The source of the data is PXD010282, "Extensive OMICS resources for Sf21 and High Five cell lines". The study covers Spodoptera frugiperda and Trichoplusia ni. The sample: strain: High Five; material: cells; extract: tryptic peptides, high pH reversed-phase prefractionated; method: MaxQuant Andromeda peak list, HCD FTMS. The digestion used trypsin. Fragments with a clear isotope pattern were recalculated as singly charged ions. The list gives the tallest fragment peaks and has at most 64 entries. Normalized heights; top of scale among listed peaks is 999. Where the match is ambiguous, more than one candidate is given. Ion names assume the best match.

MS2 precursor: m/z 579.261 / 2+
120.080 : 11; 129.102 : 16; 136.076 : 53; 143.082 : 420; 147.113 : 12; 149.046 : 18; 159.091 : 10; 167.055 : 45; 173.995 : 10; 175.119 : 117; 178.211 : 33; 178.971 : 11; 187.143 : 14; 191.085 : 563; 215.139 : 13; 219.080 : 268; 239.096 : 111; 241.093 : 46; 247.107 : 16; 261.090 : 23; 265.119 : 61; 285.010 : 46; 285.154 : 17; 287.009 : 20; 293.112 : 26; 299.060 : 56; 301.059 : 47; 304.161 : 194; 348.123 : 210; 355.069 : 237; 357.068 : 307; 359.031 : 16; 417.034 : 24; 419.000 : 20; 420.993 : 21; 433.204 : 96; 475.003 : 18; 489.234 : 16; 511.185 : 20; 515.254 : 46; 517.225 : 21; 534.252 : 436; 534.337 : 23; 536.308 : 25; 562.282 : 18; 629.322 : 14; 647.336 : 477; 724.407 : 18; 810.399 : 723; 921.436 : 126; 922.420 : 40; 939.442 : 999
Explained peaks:
| m/z | ion |
|---|---|
| 136.08 | imm(Y) |
| 175.12 | y1 |
| 187.14 | internal LT-CO |
| 191.09 | a2 |
| 215.14 | internal LT |
| 219.08 | b2 |
| 261.09 | internal ME |
| 265.12 | internal EY-CO |
| 293.11 | internal EY |
| 304.16 | y2 |
| 348.12 | b3 |
| 433.20 | y3 |
| 511.19 | b4 |
| 517.23 | y4-NH3 |
| 534.25 | y4 |
| 629.32 | y5-H2O |
| 647.34 | y5 |
| 810.40 | y6 |
| 921.44 | y7-H2O |
| 922.42 | y7-NH3 |
| 939.44 | y7 |
Ranked matches: {"SMEYLTEER": "99%"}
Modifications: none
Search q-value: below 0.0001
Observed mass: 1156.507 Da
Order taken from the database: S1-M2